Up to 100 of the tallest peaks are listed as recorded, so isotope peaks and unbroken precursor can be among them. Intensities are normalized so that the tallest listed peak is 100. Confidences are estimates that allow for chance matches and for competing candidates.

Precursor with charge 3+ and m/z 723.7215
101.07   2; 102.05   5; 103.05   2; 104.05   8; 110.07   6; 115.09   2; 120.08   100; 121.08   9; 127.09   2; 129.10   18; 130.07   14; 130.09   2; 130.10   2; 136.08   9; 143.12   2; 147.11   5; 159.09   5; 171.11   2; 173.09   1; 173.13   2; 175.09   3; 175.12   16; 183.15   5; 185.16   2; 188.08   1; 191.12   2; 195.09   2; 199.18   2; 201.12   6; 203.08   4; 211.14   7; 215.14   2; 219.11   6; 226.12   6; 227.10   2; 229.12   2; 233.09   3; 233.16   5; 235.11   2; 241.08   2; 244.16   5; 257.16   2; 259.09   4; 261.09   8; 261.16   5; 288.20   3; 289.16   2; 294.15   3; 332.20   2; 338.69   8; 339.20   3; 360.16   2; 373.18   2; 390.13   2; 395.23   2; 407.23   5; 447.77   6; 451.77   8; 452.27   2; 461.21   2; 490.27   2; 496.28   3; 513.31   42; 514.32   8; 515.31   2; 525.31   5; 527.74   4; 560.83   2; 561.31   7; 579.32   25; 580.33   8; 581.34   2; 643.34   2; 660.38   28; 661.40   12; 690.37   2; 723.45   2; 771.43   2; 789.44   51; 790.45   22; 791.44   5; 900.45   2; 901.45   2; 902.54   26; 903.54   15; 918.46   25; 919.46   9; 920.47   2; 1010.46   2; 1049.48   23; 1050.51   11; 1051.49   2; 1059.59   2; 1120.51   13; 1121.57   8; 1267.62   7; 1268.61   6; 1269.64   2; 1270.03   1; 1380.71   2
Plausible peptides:
- HGVITAPILFAMEEFPQLR | firm, 99%
Mods: none; Chemical formula: C101H157N25O26S; Precursor mass error: -1.2 ppm; Matched intensity: 76%; Bond coverage: 15 of 18; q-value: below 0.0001; Source protein: Solanesyl diphosphate synthase 3, chloroplastic/mitochondrial (SPS3, Q5HZ00); Residues: 330-348; Taxon: Arabidopsis thaliana; Neutral mass: 2168.143 Da; Residues the ladder does not order: H1-G2, T5-A6, P16-Q17
Annotation:
y1: 175.12
y2: 288.20
y4: 513.31
y4++: 257.16
y5: 660.38
y7: 918.46
y8: 1049.48
y10: 1267.62
b2: 195.09
b3: 294.15
b4: 407.23
b6: 579.32
b7++: 338.69
b8: 789.44
b8++: 395.23
b9: 902.54
b9++: 451.77
b10++: 525.31
b11++: 560.83
b13: 1380.71
y4-NH3: 496.28
y5-NH3: 643.34
y6-H2O: 771.43
y7-H2O: 900.45
y7-NH3: 901.45
b5-H2O: 490.27
b6-H2O: 561.31
TA internal: 173.09
AM-CO internal: 175.09
PI-CO internal: 183.15
FA-CO internal: 191.12
AM internal: 203.08
PI internal: 211.14
IT internal: 215.14
FA internal: 219.11
PQ internal: 226.12
ME-CO internal: 233.09
LF-CO internal: 233.16
EE-H2O internal: 241.08
EE internal: 259.09
ME internal: 261.09
LF internal: 261.16
LFA internal: 332.20
Q immonium: 101.07
E immonium: 102.05
M immonium: 104.05
H immonium: 110.07
F immonium: 120.08
F immonium M+1: 121.08
b7++ M+1: 339.20
b9++ M+1: 452.27
y4 M+1: 514.32
b6 M+1: 580.33
b8 M+1: 790.45
b9 M+1: 903.54
y7 M+1: 919.46
y7 M+2: 920.47

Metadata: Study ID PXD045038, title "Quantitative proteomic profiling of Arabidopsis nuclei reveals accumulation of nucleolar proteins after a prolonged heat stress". Taxon: Arabidopsis thaliana. Percoll-gradient nuclei isolation from seedlings; nuclear proteins stacked in SDS-PAGE gel, in-gel trypsin digestion; nanoAcquity nanoLC coupled to Q Exactive Plus, data-dependent acquisition, label-free XIC quantification (Proline). Conditions of this sample: strain: Col-0; material: seedling nuclei; time: 15-day-old seedlings; medium: MS medium with 1% sucrose; extract: nuclear protein extract. Digestion protease: trypsin. MS instrument: Q Exactive Plus.